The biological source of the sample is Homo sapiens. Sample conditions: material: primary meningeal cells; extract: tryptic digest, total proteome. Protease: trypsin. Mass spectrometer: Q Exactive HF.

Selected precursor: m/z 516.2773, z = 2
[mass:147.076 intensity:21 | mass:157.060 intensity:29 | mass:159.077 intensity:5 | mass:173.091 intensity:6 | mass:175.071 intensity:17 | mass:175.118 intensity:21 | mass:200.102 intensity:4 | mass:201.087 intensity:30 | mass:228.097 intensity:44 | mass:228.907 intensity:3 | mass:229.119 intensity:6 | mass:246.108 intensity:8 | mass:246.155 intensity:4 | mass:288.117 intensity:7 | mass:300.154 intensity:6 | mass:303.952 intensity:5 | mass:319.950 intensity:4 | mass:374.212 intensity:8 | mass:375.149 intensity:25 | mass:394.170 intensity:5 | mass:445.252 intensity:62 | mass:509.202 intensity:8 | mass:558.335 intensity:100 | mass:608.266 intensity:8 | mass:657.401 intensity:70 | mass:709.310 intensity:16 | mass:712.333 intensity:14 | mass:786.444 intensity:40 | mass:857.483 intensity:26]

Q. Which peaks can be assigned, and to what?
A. 147.076 = a2, 157.060 = b2-H2O, 159.077 = int(SA), 173.091 = int(AE-CO), 175.071 = b2, 175.118 = y1, 200.102 = int(AQ), 201.087 = int(AE), 228.097 = b3-H2O, 229.119 = int(EV), 246.108 = b3, 246.155 = y2, 288.117 = int(SAE), 300.154 = int(AEV), 374.212 = y3, 375.149 = b4, 445.252 = y4, 558.335 = y5, 657.401 = y6, 786.444 = y7, 857.483 = y8

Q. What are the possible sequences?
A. SSAEVIAQAR 99%

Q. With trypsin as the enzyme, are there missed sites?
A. There are none.

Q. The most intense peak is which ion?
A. m/z 558.335 is y5: the last 5 residues (IAQAR), charge 1+.

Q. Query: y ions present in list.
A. y1, y2, y3, y4, y5, y6, y7 and y8.